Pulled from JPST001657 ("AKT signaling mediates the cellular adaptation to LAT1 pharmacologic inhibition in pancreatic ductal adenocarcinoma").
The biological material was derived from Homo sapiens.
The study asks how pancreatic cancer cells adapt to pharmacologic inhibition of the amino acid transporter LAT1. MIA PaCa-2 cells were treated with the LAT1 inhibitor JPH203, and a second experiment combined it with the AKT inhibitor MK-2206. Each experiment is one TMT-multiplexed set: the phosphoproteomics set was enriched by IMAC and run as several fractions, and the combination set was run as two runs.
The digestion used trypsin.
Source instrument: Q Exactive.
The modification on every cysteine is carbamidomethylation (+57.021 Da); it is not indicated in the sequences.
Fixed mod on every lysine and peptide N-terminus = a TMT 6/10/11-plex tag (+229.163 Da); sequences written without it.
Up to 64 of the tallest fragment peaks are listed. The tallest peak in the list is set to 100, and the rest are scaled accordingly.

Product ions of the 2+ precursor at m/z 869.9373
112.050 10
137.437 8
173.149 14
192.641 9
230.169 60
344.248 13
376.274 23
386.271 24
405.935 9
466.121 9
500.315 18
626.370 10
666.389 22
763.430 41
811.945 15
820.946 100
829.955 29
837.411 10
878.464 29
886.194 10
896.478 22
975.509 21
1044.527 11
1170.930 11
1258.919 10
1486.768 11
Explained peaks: 230.169 (cleaved tag) | 376.274 (y1) | 386.271 (b1) | 500.315 (b2) | 626.370 (y3) | 666.389 (b4-H3PO4) | 763.430 (y4) | 820.946 (precursor-H3PO4²⁺) | 878.464 (y5) | 975.509 (y6) | 1044.527 (y7-H3PO4)
Peptide matches:
  RNPS[Phospho]PDHSYK: almost certain, 99%
Modified residues: phosphorylation on S4 | Monoisotopic mass: 1737.8605 Da | Taxon: Homo sapiens | Measured neutral mass: 1737.860 Da